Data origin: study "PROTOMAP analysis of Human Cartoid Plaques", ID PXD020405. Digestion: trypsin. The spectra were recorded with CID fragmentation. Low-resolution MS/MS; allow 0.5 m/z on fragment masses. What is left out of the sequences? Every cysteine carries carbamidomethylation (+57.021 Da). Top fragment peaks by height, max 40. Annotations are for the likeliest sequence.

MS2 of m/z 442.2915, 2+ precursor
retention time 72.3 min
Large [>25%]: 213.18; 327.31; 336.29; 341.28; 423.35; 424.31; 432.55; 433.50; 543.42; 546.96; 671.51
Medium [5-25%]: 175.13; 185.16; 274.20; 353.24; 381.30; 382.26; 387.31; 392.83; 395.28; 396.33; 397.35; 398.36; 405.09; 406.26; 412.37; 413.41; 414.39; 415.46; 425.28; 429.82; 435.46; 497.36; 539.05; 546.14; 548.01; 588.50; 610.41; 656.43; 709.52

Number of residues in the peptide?
Number of residues: 8.

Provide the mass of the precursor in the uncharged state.
882.568 Da, found by subtracting 1.00728 from the m/z and multiplying the difference by 2.

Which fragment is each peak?
175.13 (y1+); 185.16 (a2+); 213.18 (b2+); 274.20 (y2+); 336.29 (y6++); 341.28 (b3+); 381.30 (b4-NH3+); 387.31 (y3+); 392.83 (y7++); 398.36 (b4+); 497.36 (b5+); 543.42 (y5+); 610.41 (b6+); 671.51 (y6+); 709.52 (b7+)

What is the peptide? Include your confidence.
VLQGVLVR - 99%

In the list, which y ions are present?
y1, y2, y3, y5, y6 and y7.

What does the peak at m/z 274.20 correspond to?
m/z 274.20, ion y2+, the last 2 residues (VR), charge 1+.

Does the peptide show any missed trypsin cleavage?
None were missed.